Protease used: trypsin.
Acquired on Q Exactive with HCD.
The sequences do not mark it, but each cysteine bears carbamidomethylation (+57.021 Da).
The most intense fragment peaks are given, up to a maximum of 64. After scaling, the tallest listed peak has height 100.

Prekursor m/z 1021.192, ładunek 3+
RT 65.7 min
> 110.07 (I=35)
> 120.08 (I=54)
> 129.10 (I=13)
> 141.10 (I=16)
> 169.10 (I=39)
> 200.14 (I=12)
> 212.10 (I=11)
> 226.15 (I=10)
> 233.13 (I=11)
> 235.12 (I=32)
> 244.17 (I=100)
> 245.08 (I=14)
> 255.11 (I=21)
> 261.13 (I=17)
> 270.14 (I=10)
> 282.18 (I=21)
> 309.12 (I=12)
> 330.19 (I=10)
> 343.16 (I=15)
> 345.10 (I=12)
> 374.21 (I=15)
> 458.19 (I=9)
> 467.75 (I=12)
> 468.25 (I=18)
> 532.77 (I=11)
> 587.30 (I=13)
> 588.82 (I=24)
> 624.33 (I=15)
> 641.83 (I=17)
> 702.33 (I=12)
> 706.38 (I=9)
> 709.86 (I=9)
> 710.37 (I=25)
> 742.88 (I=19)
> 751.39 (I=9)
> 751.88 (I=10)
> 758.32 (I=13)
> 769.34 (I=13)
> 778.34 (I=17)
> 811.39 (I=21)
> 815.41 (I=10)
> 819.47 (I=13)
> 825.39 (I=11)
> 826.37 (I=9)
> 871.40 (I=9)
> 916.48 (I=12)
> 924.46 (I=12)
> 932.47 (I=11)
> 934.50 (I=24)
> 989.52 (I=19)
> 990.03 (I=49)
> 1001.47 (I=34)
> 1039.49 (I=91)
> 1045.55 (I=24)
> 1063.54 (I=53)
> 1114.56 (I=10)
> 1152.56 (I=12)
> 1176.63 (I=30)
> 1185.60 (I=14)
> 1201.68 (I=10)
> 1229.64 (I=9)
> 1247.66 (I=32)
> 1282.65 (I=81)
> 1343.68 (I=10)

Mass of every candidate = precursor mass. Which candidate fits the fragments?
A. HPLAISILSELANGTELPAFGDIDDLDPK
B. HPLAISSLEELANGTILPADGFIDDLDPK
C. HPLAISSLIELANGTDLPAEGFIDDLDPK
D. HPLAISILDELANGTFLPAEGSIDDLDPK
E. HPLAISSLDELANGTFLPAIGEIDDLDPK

E (HPLAISSLDELANGTFLPAIGEIDDLDPK).

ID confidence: 0.99
Fragment ions: y2 = 244.17, y5 = 587.30, y6 = 702.33, y7 = 815.41, y9 = 1001.47, y10 = 1114.56, y11 = 1185.60, y12 = 1282.65, y12^2 = 641.83, b2 = 235.12, b7 = 706.38, b8 = 819.47, b9 = 934.50, b9^2 = 467.75, b10 = 1063.54, b11 = 1176.63, b11^2 = 588.82, b12 = 1247.66, b12^2 = 624.33, b14^2 = 709.86, y1-H2O = 129.10, y2-H2O = 226.15, b3-H2O = 330.19, b9-H2O = 916.48, b12-H2O = 1229.64, b13-H2O = 1343.68, b15-H2O^2 = 751.39, b15-NH3^2 = 751.88, int(PA-CO) = 141.10, int(PA) = 169.10, int(DE) = 245.08, int(PLA) = 282.18, int(PAIGE) = 468.25, imm H = 110.07, imm F = 120.08